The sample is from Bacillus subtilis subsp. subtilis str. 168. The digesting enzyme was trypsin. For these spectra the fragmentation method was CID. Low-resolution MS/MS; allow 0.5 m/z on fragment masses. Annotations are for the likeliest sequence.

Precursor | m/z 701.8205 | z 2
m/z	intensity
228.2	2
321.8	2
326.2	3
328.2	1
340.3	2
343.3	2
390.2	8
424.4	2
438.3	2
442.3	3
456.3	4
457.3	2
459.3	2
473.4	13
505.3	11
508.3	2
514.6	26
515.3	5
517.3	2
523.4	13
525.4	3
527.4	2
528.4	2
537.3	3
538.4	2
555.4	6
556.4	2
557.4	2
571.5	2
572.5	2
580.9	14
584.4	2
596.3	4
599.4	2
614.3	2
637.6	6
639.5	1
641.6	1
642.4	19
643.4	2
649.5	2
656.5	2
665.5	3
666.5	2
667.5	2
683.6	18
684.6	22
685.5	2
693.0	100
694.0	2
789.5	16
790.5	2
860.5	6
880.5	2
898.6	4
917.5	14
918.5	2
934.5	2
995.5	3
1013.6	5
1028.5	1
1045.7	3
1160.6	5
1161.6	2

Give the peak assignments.
y3 = 390.2 | y4 = 505.3 | y5 = 642.4 | y6 = 789.5 | y7 = 860.5 | y8 = 917.5 | y8(2+) = 459.3 | y9 = 1045.7 | y9(2+) = 523.4 | y10 = 1160.6 | y10(2+) = 580.9 | y11(2+) = 637.6 | b6 = 614.3 | b8 = 898.6 | b9 = 1013.6 | y9-H2O(2+) = 514.6 | b3-H2O = 340.3 | b5-H2O = 525.4 | b6-H2O = 596.3 | b8-H2O = 880.5 | b9-H2O = 995.5 | a5 = 515.3 | precursor-H2O(2+) = 693.0 | y5 iso1 = 643.4 | y6 iso1 = 790.5 | y8 iso1 = 918.5 | y10 iso1 = 1161.6

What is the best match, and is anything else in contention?
EIDQGAFHDQSR, 99%

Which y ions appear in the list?
y3, y4, y5, y6, y7, y8, y9, y10 and y11.

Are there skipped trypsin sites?
None were missed.

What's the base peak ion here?
m/z 693.0 is labelled precursor-H2O(2+), which refers to the whole peptide after loss of water.